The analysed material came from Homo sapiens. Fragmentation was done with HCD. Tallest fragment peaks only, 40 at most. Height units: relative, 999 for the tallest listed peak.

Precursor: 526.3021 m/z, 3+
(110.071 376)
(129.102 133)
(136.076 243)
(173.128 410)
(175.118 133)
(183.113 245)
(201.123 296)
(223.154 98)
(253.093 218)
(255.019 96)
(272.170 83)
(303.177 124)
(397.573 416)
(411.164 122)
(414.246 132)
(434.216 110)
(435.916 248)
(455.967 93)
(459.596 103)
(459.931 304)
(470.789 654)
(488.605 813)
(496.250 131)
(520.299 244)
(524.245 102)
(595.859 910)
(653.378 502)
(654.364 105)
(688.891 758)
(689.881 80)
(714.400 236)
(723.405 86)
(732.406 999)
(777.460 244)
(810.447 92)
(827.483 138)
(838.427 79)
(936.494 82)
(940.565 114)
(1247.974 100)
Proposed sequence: LSADHIIIATGGRPR
Match confidence: 99%
Elemental formula: C68H117N23O20; Calculated monoisotopic mass: 1575.8845 Da; Mass error: -0.0 ppm; Explained intensity: 72%; Taxon: Homo sapiens; Observed mass: 1575.884 Da; Order not fixed by the main ion series: A9-R13
What each peak is: 175.12 is y1; 272.17 is y2; 714.40 is y7; 827.48 is y8; 414.25 is y8++; 940.57 is y9; 470.79 is y9++; 595.86 is y11++; 435.92 is y12+++; 688.89 is y13++; 459.60 is y13+++; 732.41 is y14++; 488.61 is y14+++; 201.12 is b2; 524.25 is b5; 723.41 is y14-H2O++; 183.11 is b2-H2O; 173.13 is a2; 496.25 is a5; 520.30 is p-H2O+++; 253.09 is internal-DH; 411.16 is internal-SADH; 110.07 is imm H